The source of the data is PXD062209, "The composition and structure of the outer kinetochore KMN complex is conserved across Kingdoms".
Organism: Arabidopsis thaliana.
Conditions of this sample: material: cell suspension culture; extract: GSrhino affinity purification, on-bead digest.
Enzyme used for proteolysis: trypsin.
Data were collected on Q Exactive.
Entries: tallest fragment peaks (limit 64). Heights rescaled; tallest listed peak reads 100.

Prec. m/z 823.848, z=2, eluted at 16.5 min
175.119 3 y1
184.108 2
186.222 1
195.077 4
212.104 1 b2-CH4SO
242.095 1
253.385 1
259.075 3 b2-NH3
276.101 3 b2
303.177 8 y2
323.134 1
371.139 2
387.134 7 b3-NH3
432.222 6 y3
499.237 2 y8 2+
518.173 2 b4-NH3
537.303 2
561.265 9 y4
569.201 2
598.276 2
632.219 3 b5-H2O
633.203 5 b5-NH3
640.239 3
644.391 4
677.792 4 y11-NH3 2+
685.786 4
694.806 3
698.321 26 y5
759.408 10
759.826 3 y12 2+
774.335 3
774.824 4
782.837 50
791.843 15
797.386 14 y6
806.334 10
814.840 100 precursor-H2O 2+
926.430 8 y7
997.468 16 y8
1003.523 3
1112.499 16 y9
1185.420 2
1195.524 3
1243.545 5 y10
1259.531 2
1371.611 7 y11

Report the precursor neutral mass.
Taking the proton mass 1.00728 off the m/z and then multiplying by 2 gives 1645.681 Da.

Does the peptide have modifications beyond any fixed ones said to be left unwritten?
Yes, it is modified: oxidation on M2.

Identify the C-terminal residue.
Arginine, R.

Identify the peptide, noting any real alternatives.
- QM(ox)QMDAEVHEEQR, probability 0.99